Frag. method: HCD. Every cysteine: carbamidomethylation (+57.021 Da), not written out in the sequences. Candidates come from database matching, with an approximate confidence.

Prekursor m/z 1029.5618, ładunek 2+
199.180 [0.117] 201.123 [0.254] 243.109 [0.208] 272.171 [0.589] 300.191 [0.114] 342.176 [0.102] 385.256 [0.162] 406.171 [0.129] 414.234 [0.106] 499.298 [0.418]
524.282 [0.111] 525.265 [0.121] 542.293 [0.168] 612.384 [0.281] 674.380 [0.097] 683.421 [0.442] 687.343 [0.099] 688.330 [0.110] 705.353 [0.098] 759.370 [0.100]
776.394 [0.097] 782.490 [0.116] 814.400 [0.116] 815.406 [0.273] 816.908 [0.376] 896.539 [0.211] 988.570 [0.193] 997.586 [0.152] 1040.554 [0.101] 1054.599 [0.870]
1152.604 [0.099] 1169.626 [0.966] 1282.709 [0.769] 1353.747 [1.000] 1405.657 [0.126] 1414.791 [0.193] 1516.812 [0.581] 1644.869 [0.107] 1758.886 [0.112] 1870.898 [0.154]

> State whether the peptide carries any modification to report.
No modification to report.

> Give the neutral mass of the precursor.
Neutral mass = 2 × (m/z − 1.00728) = 2057.109 Da.

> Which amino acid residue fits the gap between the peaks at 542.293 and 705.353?
They sit 163.060 apart, and that matches tyrosine (Y) (residue mass 163.063).

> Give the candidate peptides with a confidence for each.
SLVNQYALDGTNVAINIPR
Chance of being right: 0.99

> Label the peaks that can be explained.
272.171: y2
385.256: y3
499.298: y4
612.384: y5
683.421: y6
782.490: y7
896.539: y8
997.586: y9
1054.599: y10
1169.626: y11
1282.709: y12
1353.747: y13
1516.812: y14
1644.869: y15
201.123: b2
300.191: b3
414.234: b4
542.293: b5
705.353: b6
776.394: b7
1152.604: y11-NH3
524.282: b5-H2O
525.265: b5-NH3
687.343: b6-H2O
688.330: b6-NH3
759.370: b7-NH3
243.109: internal NQ
342.176: internal VNQ
406.171: internal NQY

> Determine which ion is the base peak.
The ion observed at m/z 1353.747 is y13. It represents the last 13 residues (ALDGTNVAINIPR), charge 1+.